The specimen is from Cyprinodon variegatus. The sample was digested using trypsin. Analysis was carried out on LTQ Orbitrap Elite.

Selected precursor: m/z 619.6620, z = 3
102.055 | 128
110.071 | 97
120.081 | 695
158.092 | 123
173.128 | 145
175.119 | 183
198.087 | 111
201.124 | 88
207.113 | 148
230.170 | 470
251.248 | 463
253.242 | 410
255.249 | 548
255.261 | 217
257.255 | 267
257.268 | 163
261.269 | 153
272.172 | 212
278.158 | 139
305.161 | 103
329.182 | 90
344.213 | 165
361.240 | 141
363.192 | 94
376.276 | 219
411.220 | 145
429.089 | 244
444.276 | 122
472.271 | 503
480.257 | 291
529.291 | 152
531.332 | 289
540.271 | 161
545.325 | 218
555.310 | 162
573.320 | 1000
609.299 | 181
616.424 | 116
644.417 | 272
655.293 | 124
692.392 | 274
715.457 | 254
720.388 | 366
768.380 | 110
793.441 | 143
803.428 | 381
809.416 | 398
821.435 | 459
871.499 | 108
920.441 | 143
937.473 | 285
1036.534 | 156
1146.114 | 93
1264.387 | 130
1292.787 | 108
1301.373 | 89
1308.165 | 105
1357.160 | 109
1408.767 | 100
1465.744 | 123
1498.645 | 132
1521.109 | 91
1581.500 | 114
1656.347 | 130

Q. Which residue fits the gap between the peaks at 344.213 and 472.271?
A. A difference of 128.058 is observed; it matches glutamine (Q), residue mass 128.059.

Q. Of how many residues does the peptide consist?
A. It has 15 residues.

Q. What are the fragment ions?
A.
b4: 573.320
Imm-F: 120.081
b3: 472.271
whole tag: 230.170
b6: 821.435
y7: 809.416
b6-H2O: 803.428
b5: 720.388
y4: 480.257
y8: 937.473
a5: 692.392
a4: 545.325
y1: 175.119
y5: 609.299
b2: 344.213
b4-H2O: 555.310
y9: 1036.534
internal TV-CO: 173.128
a6: 793.441
y8-NH3: 920.441
Imm-E: 102.055
y1-NH3: 158.092
a3: 444.276
y2-NH3: 305.161
internal TVQ: 329.182
internal TV: 201.124

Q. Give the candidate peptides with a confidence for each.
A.
1) [TMT6plex]-GGQTFTVQSLEASFR: 99%